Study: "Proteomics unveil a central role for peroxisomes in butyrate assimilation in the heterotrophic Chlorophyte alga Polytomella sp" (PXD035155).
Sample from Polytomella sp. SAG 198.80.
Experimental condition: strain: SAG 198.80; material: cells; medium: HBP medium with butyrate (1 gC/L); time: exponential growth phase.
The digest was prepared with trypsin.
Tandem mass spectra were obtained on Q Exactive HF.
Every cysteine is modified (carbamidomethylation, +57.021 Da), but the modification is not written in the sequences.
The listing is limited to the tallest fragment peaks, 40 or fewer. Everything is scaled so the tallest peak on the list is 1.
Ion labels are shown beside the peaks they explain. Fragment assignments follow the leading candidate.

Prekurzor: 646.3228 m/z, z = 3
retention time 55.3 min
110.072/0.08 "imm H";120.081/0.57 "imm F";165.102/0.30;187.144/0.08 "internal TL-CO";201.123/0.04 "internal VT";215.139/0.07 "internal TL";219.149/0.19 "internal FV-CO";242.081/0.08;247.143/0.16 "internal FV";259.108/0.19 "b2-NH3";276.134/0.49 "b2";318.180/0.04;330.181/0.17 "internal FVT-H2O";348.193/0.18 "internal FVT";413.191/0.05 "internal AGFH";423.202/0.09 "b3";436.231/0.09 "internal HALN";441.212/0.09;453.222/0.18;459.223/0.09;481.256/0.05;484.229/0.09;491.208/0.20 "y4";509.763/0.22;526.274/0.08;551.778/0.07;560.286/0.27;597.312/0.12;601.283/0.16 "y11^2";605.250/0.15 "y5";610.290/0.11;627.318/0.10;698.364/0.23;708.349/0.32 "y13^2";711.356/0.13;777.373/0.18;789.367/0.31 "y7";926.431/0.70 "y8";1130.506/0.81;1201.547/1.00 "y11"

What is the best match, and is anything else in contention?
FQFVTLAGFHALNHGMF
Certainty: 99%

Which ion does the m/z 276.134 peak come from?
At m/z 276.134 the ion is b2, which denotes the first 2 residues (FQ), charge 1+.